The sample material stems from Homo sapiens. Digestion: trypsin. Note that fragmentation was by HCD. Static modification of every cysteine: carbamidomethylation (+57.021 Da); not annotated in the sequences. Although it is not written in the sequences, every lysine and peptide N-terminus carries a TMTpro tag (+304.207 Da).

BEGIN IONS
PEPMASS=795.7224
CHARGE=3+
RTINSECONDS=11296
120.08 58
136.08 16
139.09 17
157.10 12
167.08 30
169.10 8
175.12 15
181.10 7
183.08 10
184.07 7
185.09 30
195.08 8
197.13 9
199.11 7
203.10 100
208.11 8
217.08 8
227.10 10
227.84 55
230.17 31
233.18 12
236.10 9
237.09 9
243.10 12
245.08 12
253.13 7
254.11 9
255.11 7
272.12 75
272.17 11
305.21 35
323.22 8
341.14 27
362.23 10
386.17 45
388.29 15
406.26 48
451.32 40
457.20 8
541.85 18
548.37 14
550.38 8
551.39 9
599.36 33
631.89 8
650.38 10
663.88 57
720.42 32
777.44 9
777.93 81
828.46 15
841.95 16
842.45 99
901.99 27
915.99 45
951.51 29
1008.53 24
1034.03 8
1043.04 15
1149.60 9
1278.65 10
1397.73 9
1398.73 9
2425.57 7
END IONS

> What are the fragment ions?
y_2 at 203.10, b_1 at 406.26, b_3 at 650.38, b_4²⁺ at 541.85, b_5²⁺ at 599.36, b_6²⁺ at 663.88, b_7²⁺ at 720.42, b_8²⁺ at 777.93, b_9²⁺ at 842.45, b_10²⁺ at 915.99, b_11²⁺ at 951.51, b_12²⁺ at 1008.53, y_2-H2O at 185.09, y_3-H3PO4 at 272.12, y_4-H3PO4 at 386.17, y_5-H3PO4 at 457.20, b_13-H3PO4²⁺ at 1043.04, internal DE-CO at 217.08, internal DE at 245.08, imm F at 120.08, intact tag at 305.21

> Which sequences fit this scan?
TPFKDEIDEFANS[Phospho]PS, 99%